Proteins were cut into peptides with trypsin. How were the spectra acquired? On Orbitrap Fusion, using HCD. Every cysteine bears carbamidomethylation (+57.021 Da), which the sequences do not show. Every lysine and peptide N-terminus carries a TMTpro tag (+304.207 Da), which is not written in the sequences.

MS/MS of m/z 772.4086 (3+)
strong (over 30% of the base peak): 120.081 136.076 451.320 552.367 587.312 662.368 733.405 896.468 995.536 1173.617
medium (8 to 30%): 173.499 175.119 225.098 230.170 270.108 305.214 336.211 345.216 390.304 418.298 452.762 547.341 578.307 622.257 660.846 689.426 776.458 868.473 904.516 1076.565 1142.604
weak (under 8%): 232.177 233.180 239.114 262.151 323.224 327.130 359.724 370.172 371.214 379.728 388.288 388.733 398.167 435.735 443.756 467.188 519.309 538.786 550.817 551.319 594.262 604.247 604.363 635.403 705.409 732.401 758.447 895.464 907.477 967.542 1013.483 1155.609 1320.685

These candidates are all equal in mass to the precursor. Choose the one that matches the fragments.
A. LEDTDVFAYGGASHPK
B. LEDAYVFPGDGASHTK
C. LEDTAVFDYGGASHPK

The answer is LEDAYVFPGDGASHTK, option B. Count of matched b and y ions: 4 for A, 21 for B and 4 for C.

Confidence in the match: 99%
What each peak is: 120.081 (imm. F), 136.076 (imm. Y), 225.098 (SH internal), 239.114 (HT internal), 270.108 (PGD internal), 305.214 (intact tag), 327.130 (PGDG internal), 336.211 (y3-H2O 2+), 345.216 (y3 2+), 379.728 (y4-H2O 2+), 388.733 (y4 2+), 390.304 (a1), 398.167 (PGDGA internal), 418.298 (b1), 443.756 (y6-H2O 2+), 451.320 (y1), 452.762 (y6 2+), 538.786 (y8 2+), 547.341 (b2), 552.367 (y2), 578.307 (y9-H2O 2+), 587.312 (y9 2+), 660.846 (y10 2+), 662.368 (b3), 689.426 (y3), 705.409 (a4), 733.405 (b4), 758.447 (y4-H2O), 776.458 (y4), 868.473 (a5), 896.468 (b5), 904.516 (y6), 967.542 (a6), 995.536 (b6), 1076.565 (y8), 1142.604 (b7), 1155.609 (y9-H2O), 1173.617 (y9), 1320.685 (y10)